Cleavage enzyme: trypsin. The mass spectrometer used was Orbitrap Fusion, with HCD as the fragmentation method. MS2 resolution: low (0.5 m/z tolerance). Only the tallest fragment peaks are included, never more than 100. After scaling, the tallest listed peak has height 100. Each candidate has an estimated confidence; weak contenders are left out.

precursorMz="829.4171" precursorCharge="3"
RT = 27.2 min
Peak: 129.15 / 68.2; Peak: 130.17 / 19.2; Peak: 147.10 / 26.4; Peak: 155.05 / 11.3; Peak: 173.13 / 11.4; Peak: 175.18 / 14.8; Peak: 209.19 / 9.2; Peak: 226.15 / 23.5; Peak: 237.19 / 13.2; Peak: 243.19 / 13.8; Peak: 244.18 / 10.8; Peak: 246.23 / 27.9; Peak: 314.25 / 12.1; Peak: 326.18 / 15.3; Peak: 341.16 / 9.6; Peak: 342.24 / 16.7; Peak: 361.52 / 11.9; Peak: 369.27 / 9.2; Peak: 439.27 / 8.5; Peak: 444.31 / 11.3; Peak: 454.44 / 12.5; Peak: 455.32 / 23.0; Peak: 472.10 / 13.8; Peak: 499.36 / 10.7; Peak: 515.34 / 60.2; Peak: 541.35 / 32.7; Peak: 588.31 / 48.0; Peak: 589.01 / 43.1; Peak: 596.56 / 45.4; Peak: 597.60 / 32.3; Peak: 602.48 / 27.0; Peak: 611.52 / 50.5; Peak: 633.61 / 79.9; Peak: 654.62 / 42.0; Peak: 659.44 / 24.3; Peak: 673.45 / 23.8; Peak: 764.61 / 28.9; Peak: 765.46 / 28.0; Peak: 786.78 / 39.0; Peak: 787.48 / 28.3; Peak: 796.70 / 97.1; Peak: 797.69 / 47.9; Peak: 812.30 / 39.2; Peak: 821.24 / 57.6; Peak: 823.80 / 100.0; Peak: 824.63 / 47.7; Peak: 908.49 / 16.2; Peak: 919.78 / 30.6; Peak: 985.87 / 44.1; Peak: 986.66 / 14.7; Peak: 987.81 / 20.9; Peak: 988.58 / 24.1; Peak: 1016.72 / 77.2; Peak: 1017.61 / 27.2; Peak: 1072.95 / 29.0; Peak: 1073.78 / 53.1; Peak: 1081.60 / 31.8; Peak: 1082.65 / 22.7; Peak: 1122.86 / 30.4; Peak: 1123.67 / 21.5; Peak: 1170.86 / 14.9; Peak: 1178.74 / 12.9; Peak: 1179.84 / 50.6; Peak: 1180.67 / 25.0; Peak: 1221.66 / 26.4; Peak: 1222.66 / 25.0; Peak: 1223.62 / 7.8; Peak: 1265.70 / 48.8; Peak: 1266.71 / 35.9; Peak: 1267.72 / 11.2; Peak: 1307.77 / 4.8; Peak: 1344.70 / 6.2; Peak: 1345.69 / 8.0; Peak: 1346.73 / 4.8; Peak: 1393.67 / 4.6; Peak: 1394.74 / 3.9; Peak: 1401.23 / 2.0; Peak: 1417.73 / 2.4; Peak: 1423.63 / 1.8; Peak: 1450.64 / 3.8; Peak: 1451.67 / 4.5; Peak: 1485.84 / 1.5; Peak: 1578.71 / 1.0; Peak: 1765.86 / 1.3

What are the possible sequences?
KNVLGHMQQGGAPSPFDRNFGTK (secure, 99%)

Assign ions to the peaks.
129.15 [y1-18], 147.10 [y1], 226.15 [b2-17], 243.19 [b2], 314.25 [a3], 342.24 [b3], 455.32 [b4], 541.35 [y9^2], 589.01 [b17^3], 602.48 [b12-18^2], 611.52 [b12^2], 633.61 [y11^2], 786.78 [y22^3], 823.80 [precursor-18^3], 908.49 [b8], 919.78 [y17^2], 987.81 [y18^2], 1016.72 [y19^2], 1072.95 [y20^2], 1081.60 [y9], 1082.65 [y9 isotope], 1122.86 [y21^2], 1170.86 [b22^2 or y22-18^2], 1179.84 [y22^2], 1221.66 [b12], 1222.66 [b12 isotope], 1265.70 [y11], 1266.71 [y11 isotope], 1393.67 [y13], 1394.74 [y13 isotope], 1450.64 [y14], 1578.71 [y15]

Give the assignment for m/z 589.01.
m/z 589.01 = b17^3; the first 17 residues (KNVLGHMQQGGAPSPFD), charge 3+.

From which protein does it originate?
ATP-dependent 6-phosphofructokinase, platelet type (Pfkp, Q9WUA3), residues 665 to 687.

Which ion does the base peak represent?
Assignment for m/z 823.80: precursor-18^3, i.e. the whole peptide after loss of water.